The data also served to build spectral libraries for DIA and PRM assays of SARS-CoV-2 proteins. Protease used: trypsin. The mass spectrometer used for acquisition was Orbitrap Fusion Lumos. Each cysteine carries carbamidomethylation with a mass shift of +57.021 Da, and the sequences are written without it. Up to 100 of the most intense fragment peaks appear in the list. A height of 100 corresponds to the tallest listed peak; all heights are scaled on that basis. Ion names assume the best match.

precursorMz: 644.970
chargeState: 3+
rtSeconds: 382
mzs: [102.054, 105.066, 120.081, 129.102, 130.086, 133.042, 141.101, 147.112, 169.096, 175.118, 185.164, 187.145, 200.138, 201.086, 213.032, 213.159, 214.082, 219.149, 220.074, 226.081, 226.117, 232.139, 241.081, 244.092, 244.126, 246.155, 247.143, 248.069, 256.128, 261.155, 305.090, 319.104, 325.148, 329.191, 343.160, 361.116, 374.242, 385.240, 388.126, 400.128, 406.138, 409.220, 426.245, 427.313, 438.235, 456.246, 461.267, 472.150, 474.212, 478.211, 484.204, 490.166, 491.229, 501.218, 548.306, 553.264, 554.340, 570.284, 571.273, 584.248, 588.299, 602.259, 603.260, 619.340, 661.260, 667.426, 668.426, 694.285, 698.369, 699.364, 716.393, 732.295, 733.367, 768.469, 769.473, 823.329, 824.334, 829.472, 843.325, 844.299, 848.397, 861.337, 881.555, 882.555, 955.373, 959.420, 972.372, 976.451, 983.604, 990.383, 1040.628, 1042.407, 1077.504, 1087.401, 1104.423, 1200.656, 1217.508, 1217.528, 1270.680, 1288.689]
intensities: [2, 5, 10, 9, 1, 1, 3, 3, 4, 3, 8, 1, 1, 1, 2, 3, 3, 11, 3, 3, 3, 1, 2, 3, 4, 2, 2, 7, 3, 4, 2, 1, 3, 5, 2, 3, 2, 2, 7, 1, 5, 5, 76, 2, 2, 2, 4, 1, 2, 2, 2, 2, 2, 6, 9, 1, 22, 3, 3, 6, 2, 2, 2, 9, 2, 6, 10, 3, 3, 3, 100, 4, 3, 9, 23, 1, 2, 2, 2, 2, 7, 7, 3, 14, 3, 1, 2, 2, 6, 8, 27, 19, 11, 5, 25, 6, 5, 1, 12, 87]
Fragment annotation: y1 147.112 | y2 261.155 | y3 374.242 | y4 461.267 | y5 548.306 | y6 619.340 | y7 716.393 | y8 829.472 | b2 244.126 | b5 661.260 | b6 732.295 | b7 861.337 | b8 990.383 | b9 1104.423 | b10 1217.508 | y1-H2O 129.102 | y1-NH3 130.086 | y7-NH3 699.364 | b2-H2O 226.117 | b4-NH3 484.204 | b7-H2O 843.325 | b8-H2O 972.372 | b9-NH3 1087.401 | int PAS 256.128 | int PASS 343.160 | int CAE 361.116 | int PASSL 456.246 | int PASSLN 570.284 | imm. E 102.054 | imm. C(cam) 133.042
Possible peptides: {"DKEQCAEENIPASSLNK": "99%"}
Modifications: only the fixed ones
Chemical formula: C78H129N23O32S
Theoretical neutral mass: 1931.8895 Da
Precursor neutral mass: 1931.888 Da
Order not shown by the fragments: D1-K2, E3-C5
Looks chimeric with: SCGTLTLKPPGR (2+), giving y1 175.118 | y2 232.139 | b2 248.069 | b3 305.090 | y3 329.191 | b4 406.138 | y4 426.245 | y5 554.340 | y6 667.426 | y7 768.469 | y8 881.555